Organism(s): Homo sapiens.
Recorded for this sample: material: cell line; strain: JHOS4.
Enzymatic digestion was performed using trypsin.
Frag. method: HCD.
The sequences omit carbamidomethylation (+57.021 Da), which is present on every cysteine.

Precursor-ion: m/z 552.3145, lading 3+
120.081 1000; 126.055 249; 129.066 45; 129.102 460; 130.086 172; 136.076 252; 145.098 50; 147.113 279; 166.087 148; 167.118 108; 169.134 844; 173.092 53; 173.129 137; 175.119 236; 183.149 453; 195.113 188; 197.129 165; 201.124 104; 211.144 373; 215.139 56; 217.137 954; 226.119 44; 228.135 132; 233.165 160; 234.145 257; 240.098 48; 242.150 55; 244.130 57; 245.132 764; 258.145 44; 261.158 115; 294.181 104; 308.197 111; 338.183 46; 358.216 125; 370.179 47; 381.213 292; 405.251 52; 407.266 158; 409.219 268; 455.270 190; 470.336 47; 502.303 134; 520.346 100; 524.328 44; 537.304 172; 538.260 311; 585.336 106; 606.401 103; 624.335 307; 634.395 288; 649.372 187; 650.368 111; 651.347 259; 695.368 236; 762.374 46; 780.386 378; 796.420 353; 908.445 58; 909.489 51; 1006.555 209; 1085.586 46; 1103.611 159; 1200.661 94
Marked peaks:
| m/z | ion |
|---|---|
| 120.081 | imm(F) |
| 129.102 | y1-H2O |
| 130.086 | y1-NH3 |
| 145.098 | int TA-CO |
| 147.113 | y1 |
| 167.118 | int PP-CO |
| 173.092 | int TA |
| 183.149 | int LP-CO |
| 195.113 | int PP |
| 197.129 | int LT-H2O |
| 211.144 | int LP |
| 215.139 | int LT |
| 217.137 | a2 |
| 226.119 | int SGV-H2O |
| 234.145 | y2 |
| 244.130 | int SGV |
| 245.132 | b2 |
| 308.197 | int LPP |
| 358.216 | b3 |
| 381.213 | y3 |
| 405.251 | int LPPP |
| 455.270 | b4 |
| 502.303 | int PPPPL |
| 537.304 | y5 |
| 624.335 | y6 |
| 649.372 | b6 |
| 695.368 | y7 |
| 796.420 | y8 |
| 1006.555 | y10 |
| 1103.611 | y11 |
| 1200.661 | y12 |
Putative IDs:
#1 LMLPPPPLTASGVFSK [0.99]
Modified residues: none
Molecular formula: C78H127N17O20S
Calculated monoisotopic mass: 1653.9164 Da
Intensity explained: 61%
Bonds covered: 12 of 15
From protein: DNA ligase 1 (LIG1, P18858)
Residues the ladder does not order: L1-M2, P7-L8, G12-V13